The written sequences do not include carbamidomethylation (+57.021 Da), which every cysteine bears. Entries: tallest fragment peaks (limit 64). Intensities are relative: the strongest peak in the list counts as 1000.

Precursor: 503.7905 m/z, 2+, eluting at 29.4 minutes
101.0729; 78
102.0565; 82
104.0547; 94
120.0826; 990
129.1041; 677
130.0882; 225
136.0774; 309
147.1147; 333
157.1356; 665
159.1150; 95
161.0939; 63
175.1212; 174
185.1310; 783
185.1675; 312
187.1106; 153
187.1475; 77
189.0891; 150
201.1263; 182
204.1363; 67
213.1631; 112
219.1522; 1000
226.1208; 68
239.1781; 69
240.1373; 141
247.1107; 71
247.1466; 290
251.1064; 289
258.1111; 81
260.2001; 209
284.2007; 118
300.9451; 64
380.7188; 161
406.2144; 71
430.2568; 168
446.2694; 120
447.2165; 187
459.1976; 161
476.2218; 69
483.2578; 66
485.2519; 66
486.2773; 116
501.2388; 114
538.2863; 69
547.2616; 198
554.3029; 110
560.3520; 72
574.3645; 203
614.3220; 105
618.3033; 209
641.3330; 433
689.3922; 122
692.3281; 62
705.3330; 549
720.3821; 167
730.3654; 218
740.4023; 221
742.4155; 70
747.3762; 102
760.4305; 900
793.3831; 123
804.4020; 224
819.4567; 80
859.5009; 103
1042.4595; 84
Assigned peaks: {"imm E": 102.06, "imm F": 120.08, "y1-H2O": 129.10, "y1-NH3": 130.09, "y1": 147.11, "a2": 219.15, "b2": 247.15, "y2": 260.20, "y7++": 380.72, "y8++": 430.26, "y4": 446.27, "y5": 574.36, "y6": 689.39, "y7-H2O": 742.42, "b7": 747.38, "y7": 760.43, "y8": 859.50}
Peptide: FVADKGELK
How sure: confident, 99%
PTMs: none
Molecular formula: C46H75N11O14
Theoretical neutral mass: 1005.5495 Da
Matched intensity: 42%
Species: Carnobacterium maltaromaticum

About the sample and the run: Experimental condition: material: bacterial cells; medium: meat simulation medium; time: exponential growth phase. Protease for the digest: trypsin. These are HCD spectra acquired on Q Exactive HF-X.